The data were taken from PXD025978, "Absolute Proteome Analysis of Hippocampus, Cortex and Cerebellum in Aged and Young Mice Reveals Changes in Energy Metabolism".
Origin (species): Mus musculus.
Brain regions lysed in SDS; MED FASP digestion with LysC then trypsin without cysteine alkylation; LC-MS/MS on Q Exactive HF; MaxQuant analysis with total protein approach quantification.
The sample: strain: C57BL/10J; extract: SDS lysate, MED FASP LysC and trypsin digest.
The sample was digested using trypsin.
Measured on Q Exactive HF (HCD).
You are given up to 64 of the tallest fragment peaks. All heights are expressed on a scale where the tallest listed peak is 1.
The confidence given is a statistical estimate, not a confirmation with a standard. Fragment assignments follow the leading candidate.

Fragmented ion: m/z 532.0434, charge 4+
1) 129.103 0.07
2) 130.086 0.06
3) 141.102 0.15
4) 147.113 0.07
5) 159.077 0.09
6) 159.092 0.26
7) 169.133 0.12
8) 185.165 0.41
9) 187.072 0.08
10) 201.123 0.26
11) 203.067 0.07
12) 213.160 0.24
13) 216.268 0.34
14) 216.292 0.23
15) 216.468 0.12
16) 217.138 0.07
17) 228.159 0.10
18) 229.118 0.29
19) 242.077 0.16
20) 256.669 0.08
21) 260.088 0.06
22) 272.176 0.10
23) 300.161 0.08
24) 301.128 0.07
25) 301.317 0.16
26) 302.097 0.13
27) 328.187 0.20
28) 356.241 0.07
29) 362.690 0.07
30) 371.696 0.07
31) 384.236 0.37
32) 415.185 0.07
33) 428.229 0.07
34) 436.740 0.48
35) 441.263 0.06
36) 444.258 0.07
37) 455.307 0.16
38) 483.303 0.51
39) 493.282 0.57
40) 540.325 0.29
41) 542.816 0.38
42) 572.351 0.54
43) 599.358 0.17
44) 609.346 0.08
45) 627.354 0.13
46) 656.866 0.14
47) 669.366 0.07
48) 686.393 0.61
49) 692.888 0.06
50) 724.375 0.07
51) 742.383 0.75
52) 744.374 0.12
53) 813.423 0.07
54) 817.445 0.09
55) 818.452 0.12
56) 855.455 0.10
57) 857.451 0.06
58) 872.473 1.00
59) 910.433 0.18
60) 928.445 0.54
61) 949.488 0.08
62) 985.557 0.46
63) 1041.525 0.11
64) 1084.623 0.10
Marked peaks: 147.113 [y1] | 572.351 [y5] | 686.393 [y6] | 872.473 [y7] | 436.740 [y7 2+] | 985.557 [y8] | 493.282 [y8 2+] | 1084.623 [y9] | 542.816 [y9 2+] | 599.358 [y10 2+] | 656.866 [y11 2+] | 384.236 [b4] | 483.303 [b5] | 540.325 [b6] | 627.354 [b7] | 742.383 [b8] | 371.696 [b8 2+] | 813.423 [b9] | 928.445 [b10] | 1041.525 [b11] | 129.103 [y1-H2O] | 130.086 [y1-NH3] | 669.366 [y6-NH3] | 428.229 [y7-NH3 2+] | 609.346 [b7-H2O] | 724.375 [b8-H2O] | 362.690 [b8-H2O 2+] | 910.433 [b10-H2O] | 356.241 [a4] | 455.307 [a5] | 159.077 [internal DA-CO] | 185.165 [internal LV-CO] | 187.072 [internal DA] | 201.123 [internal DL-CO] | 203.067 [internal SD] | 213.160 [internal LV] | 229.118 [internal DL] | 242.077 [internal GSD-H2O] | 260.088 [internal GSD] | 301.128 [internal WN] | 302.097 [internal DAD] | 328.187 [internal DLV] | 415.185 [internal DADL] | 159.092 [imm W]
Matches:
  GRVAVGSDADLVIWNPRATK (confident)
Mods: none; Calculated mass: 2124.1440 Da; Explained intensity: 82%; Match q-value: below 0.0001; Source protein: Dihydropyrimidinase-related protein 4 (Dpysl4, O35098); Location: 399-418; Taxon: Mus musculus